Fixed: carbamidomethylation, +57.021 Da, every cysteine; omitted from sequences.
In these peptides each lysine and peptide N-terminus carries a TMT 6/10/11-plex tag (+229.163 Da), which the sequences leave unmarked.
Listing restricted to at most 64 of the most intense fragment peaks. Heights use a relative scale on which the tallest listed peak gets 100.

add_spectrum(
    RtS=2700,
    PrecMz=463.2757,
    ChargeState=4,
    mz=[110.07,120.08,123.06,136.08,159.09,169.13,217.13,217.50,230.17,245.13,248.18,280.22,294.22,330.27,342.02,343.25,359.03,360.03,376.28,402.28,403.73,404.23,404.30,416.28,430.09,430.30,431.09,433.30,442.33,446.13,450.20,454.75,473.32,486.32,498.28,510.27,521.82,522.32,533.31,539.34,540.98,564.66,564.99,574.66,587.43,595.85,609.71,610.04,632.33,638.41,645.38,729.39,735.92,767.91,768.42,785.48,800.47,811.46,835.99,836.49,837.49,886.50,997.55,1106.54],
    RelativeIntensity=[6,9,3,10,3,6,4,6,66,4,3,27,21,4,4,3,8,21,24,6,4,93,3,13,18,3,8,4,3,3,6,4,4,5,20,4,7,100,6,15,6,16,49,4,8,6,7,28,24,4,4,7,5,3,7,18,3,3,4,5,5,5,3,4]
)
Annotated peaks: 120.08 immonium F | 136.08 immonium Y | 230.17 tag ion | 294.22 b1 2+ | 376.28 y1 | 416.28 b3 2+ | 510.27 y6 2+ | 522.32 y2-NH3 | 533.31 b5 2+ | 539.34 y2 | 587.43 b1 | 632.33 y8 2+ | 638.41 y3 | 729.39 b8-NH3 2+ | 785.48 y4
Candidates:
1. KPFPDFVYK plus a sodium ion in place of a proton (+21.982 Da), site not determined: highly likely
Protein: Dihydropyrimidinase-related protein 2 (Dpysl2, P47942) | Protein positions: 472-480 | Species: Rattus norvegicus | Precursor neutral mass: 1849.074 Da

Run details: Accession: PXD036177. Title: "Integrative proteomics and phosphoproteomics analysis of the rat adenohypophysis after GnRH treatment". Species sampled: Rattus norvegicus. The digest was prepared with trypsin. These are HCD spectra acquired on Q Exactive HF.